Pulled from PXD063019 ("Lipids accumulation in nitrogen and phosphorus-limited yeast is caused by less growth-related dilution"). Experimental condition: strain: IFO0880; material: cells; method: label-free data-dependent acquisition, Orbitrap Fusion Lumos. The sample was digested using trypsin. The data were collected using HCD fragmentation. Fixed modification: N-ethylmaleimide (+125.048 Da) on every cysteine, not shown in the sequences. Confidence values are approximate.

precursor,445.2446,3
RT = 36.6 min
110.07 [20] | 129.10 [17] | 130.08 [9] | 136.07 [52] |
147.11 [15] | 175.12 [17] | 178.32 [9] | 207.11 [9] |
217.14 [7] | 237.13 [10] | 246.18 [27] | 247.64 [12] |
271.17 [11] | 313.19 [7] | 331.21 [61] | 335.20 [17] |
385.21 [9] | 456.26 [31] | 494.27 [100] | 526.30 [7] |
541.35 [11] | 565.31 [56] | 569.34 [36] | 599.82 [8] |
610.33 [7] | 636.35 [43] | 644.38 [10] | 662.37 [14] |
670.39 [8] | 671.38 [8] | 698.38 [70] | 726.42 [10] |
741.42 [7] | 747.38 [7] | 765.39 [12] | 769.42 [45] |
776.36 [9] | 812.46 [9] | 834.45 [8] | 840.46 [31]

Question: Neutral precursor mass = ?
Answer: In daltons, 1332.712, from (m/z − 1.00728) × 3.

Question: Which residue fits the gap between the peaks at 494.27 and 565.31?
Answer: A gap of 71.04 fits alanine (A), residue mass 71.04.

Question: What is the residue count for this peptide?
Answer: 12 residues.

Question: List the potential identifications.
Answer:
1. VREALEAAYGVR, probability 99%

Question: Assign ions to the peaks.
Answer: {"y4": 494.27, "b6": 698.38, "y3": 331.21, "y5": 565.31, "imm. Y": 136.07, "b7": 769.42, "y6": 636.35, "b5": 569.34, "b4": 456.26, "b8": 840.46, "y1": 175.12, "y7": 765.39, "y4(2+)": 247.64, "a5": 541.35, "b3": 385.21, "a8": 812.46, "a6": 670.39, "y7-18": 747.38, "a7": 741.42}